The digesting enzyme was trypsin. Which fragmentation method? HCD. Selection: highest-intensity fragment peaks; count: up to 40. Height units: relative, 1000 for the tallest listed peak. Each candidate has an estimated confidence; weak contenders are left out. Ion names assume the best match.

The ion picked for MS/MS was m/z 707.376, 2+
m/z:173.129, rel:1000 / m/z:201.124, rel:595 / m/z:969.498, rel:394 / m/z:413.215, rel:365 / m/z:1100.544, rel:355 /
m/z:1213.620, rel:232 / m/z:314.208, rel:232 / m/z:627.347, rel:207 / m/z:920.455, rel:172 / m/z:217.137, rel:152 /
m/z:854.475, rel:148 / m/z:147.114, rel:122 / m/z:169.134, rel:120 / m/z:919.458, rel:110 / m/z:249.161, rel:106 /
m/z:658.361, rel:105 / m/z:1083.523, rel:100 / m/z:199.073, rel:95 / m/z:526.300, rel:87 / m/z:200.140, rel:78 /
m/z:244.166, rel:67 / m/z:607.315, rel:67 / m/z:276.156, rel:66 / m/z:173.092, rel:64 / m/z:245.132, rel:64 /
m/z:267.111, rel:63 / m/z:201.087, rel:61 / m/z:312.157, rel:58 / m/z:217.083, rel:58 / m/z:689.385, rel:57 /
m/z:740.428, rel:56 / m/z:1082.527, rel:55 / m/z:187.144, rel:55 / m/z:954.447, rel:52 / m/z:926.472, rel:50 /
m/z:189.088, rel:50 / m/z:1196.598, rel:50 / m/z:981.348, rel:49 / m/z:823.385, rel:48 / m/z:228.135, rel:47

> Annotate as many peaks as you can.
| m/z | ion |
|---|---|
| 147.11 | y1+ |
| 276.16 | y2+ |
| 413.22 | y3+ |
| 526.30 | y4+ |
| 627.35 | y5+ |
| 740.43 | y6+ |
| 854.48 | y7+ |
| 969.50 | y8+ |
| 1100.54 | y9+ |
| 1213.62 | y10+ |
| 607.32 | y10++ |
| 201.12 | b2+ |
| 314.21 | b3+ |
| 1082.53 | y9-H2O+ |
| 1083.52 | y9-NH3+ |
| 1196.60 | y10-NH3+ |
| 173.13 | a2+ |
| 200.14 | internal NI-CO |
| 217.14 | internal LM-CO |
| 228.14 | internal NI |
| 245.13 | internal LM |
| 267.11 | internal HE |

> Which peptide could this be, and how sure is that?
SILMDNITIHEK
Probability correct: 99%
Also possible: none

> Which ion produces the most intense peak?
The ion observed at m/z 173.129 is a2+. It represents the first 2 residues (SI), charge 1+, minus CO.